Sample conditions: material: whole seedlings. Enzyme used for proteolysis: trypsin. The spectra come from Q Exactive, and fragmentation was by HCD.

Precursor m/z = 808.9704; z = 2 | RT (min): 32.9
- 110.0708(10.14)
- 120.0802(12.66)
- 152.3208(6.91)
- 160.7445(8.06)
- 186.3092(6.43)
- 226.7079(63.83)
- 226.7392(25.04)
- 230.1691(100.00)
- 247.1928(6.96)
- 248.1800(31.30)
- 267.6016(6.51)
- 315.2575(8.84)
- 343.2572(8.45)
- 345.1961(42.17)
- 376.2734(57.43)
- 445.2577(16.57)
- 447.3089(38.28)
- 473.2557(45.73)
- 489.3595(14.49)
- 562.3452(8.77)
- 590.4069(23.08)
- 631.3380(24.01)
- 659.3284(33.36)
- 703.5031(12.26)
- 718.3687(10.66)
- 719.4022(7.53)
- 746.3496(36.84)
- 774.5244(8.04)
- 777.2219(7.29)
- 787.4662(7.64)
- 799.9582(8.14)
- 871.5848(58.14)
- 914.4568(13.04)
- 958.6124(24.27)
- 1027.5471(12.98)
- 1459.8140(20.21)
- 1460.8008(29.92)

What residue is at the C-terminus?
K (lysine).

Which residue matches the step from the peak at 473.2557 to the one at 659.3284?
A residue mass of 186.0793, that of tryptophan (W), matches the observed gap of 186.0727.

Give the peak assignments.
376.2734 y1
489.3595 y2
590.4069 y3
703.5031 y4
774.5244 y5
871.5848 y6
958.6124 y7
345.1961 b1
473.2557 b2
659.3284 b3
746.3496 b4
914.4568 b6
1027.5471 b7
445.2577 a2
631.3380 a3
718.3687 a4
799.9582 precursor-H2O++
230.1691 intact tag

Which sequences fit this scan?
{"[+229.1629]-DQWSPALTLK[+229.1629]": "secure, 99%"}

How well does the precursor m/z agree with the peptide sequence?
theoretical_mz=808.9742; error=-4.8 ppm.

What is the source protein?
Ubiquitin-conjugating enzyme E2 27 (UBC27, Q9FI61), residues 94 to 103.

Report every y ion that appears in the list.
y1, y2, y3, y4, y5, y6 and y7.

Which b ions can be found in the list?
b1, b2, b3, b4, b6 and b7.